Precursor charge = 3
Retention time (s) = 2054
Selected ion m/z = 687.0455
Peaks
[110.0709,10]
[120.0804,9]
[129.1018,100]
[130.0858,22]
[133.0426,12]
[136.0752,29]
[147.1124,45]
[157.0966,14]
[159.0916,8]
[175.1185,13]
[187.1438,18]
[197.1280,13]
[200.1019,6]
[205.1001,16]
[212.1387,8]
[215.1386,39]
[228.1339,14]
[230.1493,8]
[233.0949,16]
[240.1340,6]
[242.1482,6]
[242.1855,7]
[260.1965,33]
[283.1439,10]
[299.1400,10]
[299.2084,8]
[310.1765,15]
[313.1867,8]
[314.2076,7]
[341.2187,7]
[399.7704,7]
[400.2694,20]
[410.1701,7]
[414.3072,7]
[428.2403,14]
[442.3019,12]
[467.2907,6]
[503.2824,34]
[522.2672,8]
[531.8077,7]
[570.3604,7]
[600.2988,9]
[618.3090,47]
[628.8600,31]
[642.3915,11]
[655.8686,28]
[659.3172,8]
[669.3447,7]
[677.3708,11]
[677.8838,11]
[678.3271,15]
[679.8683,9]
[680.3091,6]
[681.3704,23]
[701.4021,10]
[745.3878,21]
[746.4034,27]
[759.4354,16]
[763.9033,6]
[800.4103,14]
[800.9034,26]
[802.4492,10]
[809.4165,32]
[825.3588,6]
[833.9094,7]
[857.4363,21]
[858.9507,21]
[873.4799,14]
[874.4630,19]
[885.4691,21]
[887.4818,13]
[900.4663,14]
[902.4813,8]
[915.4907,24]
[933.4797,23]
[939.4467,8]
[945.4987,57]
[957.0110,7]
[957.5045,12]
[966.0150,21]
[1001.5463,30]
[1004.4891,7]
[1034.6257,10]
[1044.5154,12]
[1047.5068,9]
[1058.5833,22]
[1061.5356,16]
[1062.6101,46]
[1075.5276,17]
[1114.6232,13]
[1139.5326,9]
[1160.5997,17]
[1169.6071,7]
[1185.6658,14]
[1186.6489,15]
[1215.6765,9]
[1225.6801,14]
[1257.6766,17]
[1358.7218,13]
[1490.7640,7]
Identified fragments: 147.1124 y1, 260.1965 y2, 503.2824 y4, 618.3090 y5, 746.4034 y6, 874.4630 y7, 945.4987 y8, 1058.5833 y9, 1186.6489 y10, 1257.6766 y11, 1358.7218 y12, 679.8683 y12^2+, 745.3878 y13^2+, 809.4165 y14^2+, 858.9507 y15^2+, 915.4907 y16^2+, 966.0150 y17^2+, 230.1493 b2, 442.3019 b4, 570.3604 b5, 701.4021 b6, 802.4492 b7, 873.4799 b8, 1001.5463 b9, 1114.6232 b10, 1185.6658 b11, 900.4663 b16^2+, 957.0110 b17^2+, 129.1018 y1-18, 130.0858 y1-17, 242.1855 y2-18, 600.2988 y5-18, 857.4363 y7-17, 1169.6071 y10-17, 800.4103 y14-18^2+, 800.9034 y14-17^2+, 957.5045 y17-17^2+, 212.1387 b2-18, 428.2403 b8-18^2+, 414.3072 a4, 681.3704 precursor-17^3+, 187.1438 internal TL-28, 197.1280 internal TL-18, 200.1019 internal AQ, 205.1001 internal MT-28, 215.1386 internal TL, 228.1339 internal VQ, 233.0949 internal MT, 242.1482 internal QL, 313.1867 internal AQL, 314.2076 internal TLV, 341.2187 internal LVQ
Rank 1: KTLVQMTAQLAQKDNELK (confident, 99%)
Elemental formula: C88H155N25O29S
Calculated monoisotopic mass: 2058.1143 Da
Explained intensity: 62%
Bonds covered: 16 of 17
Neutral mass: 2058.115 Da
Stretches of unproven order: N15-E16

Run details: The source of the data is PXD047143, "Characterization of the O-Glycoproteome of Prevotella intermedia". The sample under study is from Prevotella intermedia ATCC 25611 = DSM 20706. Experimental condition: strain: ATCC 25611. The digest was prepared with trypsin. Spectra were acquired on Orbitrap Fusion Lumos.